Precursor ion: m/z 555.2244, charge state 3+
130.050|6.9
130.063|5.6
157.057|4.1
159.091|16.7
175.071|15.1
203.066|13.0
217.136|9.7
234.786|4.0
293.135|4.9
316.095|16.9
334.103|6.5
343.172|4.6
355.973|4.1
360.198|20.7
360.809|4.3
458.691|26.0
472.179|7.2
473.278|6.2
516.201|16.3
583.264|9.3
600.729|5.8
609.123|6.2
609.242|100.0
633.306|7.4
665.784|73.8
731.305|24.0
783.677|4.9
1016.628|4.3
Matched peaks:
* 159.091 = W immonium
* 175.071 = a2
* 203.066 = b2
* 316.095 = b3-H2O
* 334.103 = b3
* 343.172 = y4-NH3
* 360.198 = y4
* 473.278 = y5
* 516.201 = y9++
* 600.729 = y10-NH3++
* 609.242 = y10++
* 633.306 = y6
* 665.784 = y11++
* 731.305 = y12++
Call: DSMIWDC[+57.0215]TC[+57.0215]IGAGR + a sodium ion in place of a proton (+21.982 Da) (site open)
Confidence: fairly high
Protein match: Fibronectin (FN1, P02751) | Neutral mass: 1662.651 Da

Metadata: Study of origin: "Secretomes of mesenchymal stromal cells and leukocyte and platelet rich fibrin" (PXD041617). Organism(s): Homo sapiens. Conditions of this sample: material: L-PRF conditioned medium; extract: conditioned medium, 3 kDa ultrafiltration. Digestion enzyme: trypsin. Instrument used: LTQ Orbitrap Elite. Fragmentation used: HCD.